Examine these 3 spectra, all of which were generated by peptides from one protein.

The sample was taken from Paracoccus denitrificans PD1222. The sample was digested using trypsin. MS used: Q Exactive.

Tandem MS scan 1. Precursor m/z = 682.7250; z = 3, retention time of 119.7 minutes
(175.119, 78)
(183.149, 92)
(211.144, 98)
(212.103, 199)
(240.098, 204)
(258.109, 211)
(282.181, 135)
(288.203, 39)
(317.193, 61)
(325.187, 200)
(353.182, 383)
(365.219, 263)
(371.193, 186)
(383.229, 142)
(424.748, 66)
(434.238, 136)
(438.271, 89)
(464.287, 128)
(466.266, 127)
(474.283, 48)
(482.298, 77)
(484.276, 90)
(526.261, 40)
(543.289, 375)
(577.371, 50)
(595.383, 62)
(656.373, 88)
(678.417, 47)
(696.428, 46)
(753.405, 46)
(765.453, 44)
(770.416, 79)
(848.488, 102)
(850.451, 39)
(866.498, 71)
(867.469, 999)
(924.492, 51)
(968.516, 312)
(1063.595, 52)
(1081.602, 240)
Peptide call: EQLIPLATVLTPNLPEAAR, probability 0.99
Matched peaks:
175.119: y(1)
183.149: internal-IP-CO
211.144: internal-IP
212.103: internal-PN
240.098: b(2)-H2O
258.109: b(2)
282.181: internal-PLA
317.193: y(3)
325.187: internal-PNL
353.182: b(3)-H2O
371.193: b(3)
383.229: internal-PLAT
434.238: y(8)++
466.266: b(4)-H2O
482.298: internal-PLATV
484.276: b(4)
526.261: y(5)-NH3
543.289: y(5)
595.383: internal-PLATVL
656.373: y(6)
765.453: b(7)
770.416: y(7)
848.488: b(8)-H2O
866.498: b(8)
867.469: y(8)
968.516: y(9)
1063.595: y(10)-H2O
1081.602: y(10)

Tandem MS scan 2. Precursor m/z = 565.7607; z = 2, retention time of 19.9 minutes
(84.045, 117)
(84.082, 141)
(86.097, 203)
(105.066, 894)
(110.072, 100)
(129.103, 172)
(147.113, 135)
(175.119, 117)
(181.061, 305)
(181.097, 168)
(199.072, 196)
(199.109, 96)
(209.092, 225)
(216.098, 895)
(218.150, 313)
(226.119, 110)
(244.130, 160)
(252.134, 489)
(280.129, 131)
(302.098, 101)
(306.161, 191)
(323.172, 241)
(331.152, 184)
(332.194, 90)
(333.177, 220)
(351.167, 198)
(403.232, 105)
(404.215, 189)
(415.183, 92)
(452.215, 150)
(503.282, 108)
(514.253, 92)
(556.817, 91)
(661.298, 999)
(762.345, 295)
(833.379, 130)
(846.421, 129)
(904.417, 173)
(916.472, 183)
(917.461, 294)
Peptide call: EPAATPEEMR, probability 0.99
Matched peaks:
84.045: immonium E-H2O
175.119: y(1)
199.109: a(2)
209.092: b(2)-H2O
226.119: internal-AAT-H2O
244.130: internal-AAT
280.129: b(3)-H2O
306.161: y(2)
331.152: y(5)++
351.167: b(4)-H2O
452.215: b(5)-H2O
661.298: y(5)
762.345: y(6)
833.379: y(7)
904.417: y(8)

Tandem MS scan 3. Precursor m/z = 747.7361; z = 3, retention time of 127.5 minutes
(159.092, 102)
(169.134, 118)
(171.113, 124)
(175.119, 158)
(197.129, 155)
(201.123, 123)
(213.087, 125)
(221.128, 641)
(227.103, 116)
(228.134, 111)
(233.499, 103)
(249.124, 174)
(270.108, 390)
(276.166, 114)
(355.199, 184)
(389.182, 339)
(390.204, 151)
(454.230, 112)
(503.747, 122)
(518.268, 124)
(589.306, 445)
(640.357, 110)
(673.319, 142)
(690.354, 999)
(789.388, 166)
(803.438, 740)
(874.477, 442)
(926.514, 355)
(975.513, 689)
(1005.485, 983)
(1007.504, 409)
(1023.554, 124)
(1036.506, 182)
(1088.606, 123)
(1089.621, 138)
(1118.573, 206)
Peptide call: TFSALGVYGASVITAITAQNTR, probability 0.99
Matched peaks:
175.119: y(1)
221.128: a(2)
249.124: b(2)
276.166: y(2)
389.182: b(4)-H2O
518.268: y(4)
589.306: y(5)
673.319: y(6)-NH3
690.354: y(6)
803.438: y(7)
874.477: y(8)
975.513: y(9)
1036.506: b(11)-H2O
1088.606: y(10)
Apparently also in the isolation window: VAGTALWINPVLPEFAEVDAK [z=3] - b(2) 171.113, b(3) 228.134, b(9) 926.514, y(9) 1005.485, y(10) 1118.573

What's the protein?
hydroxymethylpyrimidine kinase (Pden_0042, A1AY15).

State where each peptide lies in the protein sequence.
TFSALGVYGASVITAITAQNTR (39-60), EQLIPLATVLTPNLPEAAR (143-161), EPAATPEEMR (166-175).

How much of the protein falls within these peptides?
covered=51; length=284 residues; coverage=18%